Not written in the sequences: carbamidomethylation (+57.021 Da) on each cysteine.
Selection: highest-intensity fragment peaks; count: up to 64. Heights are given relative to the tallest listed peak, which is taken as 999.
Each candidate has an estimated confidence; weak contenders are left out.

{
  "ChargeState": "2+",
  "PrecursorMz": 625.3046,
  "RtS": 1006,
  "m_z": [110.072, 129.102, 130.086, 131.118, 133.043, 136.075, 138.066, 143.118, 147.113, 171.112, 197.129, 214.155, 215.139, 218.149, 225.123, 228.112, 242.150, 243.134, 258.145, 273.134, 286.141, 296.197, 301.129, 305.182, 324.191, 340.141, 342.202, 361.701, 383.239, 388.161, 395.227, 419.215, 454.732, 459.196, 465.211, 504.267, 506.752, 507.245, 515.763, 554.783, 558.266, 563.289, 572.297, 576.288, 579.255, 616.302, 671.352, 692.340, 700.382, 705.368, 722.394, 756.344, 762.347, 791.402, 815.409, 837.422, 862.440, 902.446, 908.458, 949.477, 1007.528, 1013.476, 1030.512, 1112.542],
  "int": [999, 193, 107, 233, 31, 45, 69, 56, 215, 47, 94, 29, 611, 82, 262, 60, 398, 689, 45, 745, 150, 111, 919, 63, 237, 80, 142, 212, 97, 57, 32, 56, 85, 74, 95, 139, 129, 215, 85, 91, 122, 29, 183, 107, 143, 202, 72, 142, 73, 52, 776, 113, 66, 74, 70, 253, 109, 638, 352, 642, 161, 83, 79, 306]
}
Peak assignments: y1 (147.11), y2 (218.15), y3 (305.18), y4 (465.21), y5 (579.26), y6 (692.34), y7 (791.40), y8 (862.44), y9 (949.48), y10 (1112.54), b2 (301.13), b3 (388.16), b4 (459.20), b5 (558.27), b6 (671.35), y1-H2O (129.10), y1-NH3 (130.09), a2 (273.13), prec-H2O++ (616.30), int. AV-CO (143.12), int. AV (171.11), int. SAV (258.15), Imm-H (110.07), Imm-C(cam) (133.04), Imm-Y (136.08)
First choice: HYSAVLNCSAK - high
Formula: C53H84N16O17S
Calculated monoisotopic mass: 1248.5921 Da
Error: +2.0 ppm
Explained intensity: 43%
Bonds covered: 10 of 10
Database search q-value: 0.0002
Protein match: Ferritin (PSYICH_LOCUS2826, A0A9P0CJ53)
Protein positions: 35-45
Species: Psylliodes chrysocephalus
Measured neutral mass: 1248.595 Da
Order not shown by the fragments: none
Probably mixed in: ELVADPNQHVK (2+, m/z 625.33): b2 (243.13), b3 (342.20), y3 (383.24), y6 (722.39), y7 (837.42), y8 (908.46), y9 (1007.53)

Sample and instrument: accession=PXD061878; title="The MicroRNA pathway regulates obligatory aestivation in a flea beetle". This one is from Psylliodes chrysocephalus. Conditions of this sample: material: whole body, adult females (pool of 4). The proteins had been digested by trypsin. Spectra from Q Exactive, fragmentation method HCD.